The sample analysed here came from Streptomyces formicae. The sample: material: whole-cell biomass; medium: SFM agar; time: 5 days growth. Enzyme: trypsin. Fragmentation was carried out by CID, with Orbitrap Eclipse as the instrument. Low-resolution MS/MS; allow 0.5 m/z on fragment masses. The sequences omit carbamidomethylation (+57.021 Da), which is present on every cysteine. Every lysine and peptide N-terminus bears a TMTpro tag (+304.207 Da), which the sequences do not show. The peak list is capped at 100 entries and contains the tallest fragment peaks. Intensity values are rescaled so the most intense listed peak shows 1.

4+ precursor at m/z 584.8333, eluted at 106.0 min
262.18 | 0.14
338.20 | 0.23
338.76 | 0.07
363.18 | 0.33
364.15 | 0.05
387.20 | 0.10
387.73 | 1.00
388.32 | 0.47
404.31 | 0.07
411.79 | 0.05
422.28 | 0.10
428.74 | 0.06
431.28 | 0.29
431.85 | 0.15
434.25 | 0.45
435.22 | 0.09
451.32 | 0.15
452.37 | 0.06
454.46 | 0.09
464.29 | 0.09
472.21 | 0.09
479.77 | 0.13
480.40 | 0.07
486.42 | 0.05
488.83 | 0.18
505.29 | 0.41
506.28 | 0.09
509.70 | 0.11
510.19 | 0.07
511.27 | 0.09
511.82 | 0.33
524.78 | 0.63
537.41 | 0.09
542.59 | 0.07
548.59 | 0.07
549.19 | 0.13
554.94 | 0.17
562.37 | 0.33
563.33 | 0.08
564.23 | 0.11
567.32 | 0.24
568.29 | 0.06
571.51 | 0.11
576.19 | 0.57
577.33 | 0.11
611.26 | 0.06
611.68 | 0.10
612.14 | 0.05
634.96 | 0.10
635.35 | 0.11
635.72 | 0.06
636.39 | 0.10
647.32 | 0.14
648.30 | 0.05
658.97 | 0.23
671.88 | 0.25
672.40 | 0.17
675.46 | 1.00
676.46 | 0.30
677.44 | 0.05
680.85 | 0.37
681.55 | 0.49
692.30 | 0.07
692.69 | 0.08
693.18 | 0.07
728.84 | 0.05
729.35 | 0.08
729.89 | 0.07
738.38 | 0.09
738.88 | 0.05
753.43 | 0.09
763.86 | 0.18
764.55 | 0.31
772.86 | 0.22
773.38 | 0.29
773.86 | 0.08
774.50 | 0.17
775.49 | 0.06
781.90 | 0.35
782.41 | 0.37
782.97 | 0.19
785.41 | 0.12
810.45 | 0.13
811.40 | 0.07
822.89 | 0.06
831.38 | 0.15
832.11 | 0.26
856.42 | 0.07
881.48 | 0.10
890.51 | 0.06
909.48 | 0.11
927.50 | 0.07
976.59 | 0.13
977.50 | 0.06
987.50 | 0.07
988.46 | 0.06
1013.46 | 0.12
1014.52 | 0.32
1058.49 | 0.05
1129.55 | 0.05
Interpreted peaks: 262.18 -> y2, 363.18 -> y3, 434.25 -> y4, 505.29 -> y5, 576.19 -> y6, 647.32 -> y7, 810.45 -> y8, 881.48 -> y9, 680.85 -> y14^2+, 738.38 -> y15^2+, 782.41 -> y16^2+, 831.38 -> y17^2+, 404.31 -> b1, 562.37 -> b3, 675.46 -> b4, 976.59 -> b7, 488.83 -> y10-H2O^2+ or b7^2+, 671.88 -> b11^2+ or y14-H2O^2+, 364.15 -> y3 M+1, 435.22 -> y4 M+1, 506.28 -> y5 M+1, 563.33 -> b3 M+1, 577.33 -> y6 M+1, 648.30 -> y7 M+1, 676.46 -> b4 M+1, 811.40 -> y8 M+1
Potential peptides:
- VTGLVSDPVVALAYAAAATSR (near certain, 99%)
Mods: only the fixed ones | Calculated monoisotopic mass: 2335.3072 Da | Protein's organism: Streptomyces formicae | Measured neutral mass: 2335.304 Da